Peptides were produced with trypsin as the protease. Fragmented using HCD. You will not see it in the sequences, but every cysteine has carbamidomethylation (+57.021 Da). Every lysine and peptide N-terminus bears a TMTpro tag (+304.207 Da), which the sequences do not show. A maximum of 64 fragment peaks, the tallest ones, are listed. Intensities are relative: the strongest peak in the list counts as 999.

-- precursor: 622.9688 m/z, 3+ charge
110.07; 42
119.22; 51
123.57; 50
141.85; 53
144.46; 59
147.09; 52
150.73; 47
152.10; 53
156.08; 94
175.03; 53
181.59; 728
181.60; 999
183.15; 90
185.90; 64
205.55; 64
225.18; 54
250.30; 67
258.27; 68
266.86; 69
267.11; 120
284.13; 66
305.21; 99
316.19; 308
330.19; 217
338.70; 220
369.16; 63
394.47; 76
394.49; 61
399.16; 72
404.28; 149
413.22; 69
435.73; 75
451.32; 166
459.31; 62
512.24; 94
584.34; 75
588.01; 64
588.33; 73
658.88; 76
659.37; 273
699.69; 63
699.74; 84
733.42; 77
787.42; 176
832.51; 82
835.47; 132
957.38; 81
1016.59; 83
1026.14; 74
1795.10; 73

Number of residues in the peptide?
Residue count: 13.

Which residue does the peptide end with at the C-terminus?
H, histidine.

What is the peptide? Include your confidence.
* VDS[Phospho]AQM[Oxidation]PLILDQH (secure)

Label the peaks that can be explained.
mz,ion
110.07,imm H
156.08,y1
267.11,y2-17
284.13,y2
305.21,tag ion
399.16,y3
404.28,b1
512.24,y4
588.33,b3-98
659.37,b4-98
787.42,b5-98
835.47,y7